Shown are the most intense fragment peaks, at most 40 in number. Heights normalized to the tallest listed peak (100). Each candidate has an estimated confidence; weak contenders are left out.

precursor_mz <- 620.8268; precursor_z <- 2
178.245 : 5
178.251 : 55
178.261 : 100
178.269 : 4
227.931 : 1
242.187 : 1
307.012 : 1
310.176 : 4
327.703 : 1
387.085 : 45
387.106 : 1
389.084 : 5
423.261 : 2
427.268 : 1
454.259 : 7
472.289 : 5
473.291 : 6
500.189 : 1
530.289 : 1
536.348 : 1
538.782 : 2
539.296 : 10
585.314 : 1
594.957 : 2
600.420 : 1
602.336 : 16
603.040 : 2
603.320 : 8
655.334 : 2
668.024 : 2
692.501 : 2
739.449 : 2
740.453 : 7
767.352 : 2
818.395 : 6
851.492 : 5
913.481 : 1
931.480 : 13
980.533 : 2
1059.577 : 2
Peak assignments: [(310.176, "y2 +KY"), (423.261, "y3 +I"), (536.348, "y4 +I"), (851.492, "y7 +SEV"), (980.533, "y8 +E"), (539.296, "y9^2 +P"), (818.395, "b7"), (931.480, "b8 +I"), (1059.577, "b9 +K"), (530.289, "b9^2")]
Candidates: {"YPESEVIIKY": "high, 90%"}
PTMs: none | Formula: C59H89N11O18 | Precursor mass error: +0.3 ppm | Explained intensity: 14% | Species: Homo sapiens

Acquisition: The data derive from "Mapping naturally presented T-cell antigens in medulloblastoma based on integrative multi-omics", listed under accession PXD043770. Organism: Homo sapiens. Conditions of this sample: material: brain tumor tissue; clinical group: medulloblastoma; extract: HLA class I immunoprecipitation (W6/32). Digestion: none; peptides measured without protease treatment. Mass spectrometer: Orbitrap Fusion Lumos. Fragmentation method: CID.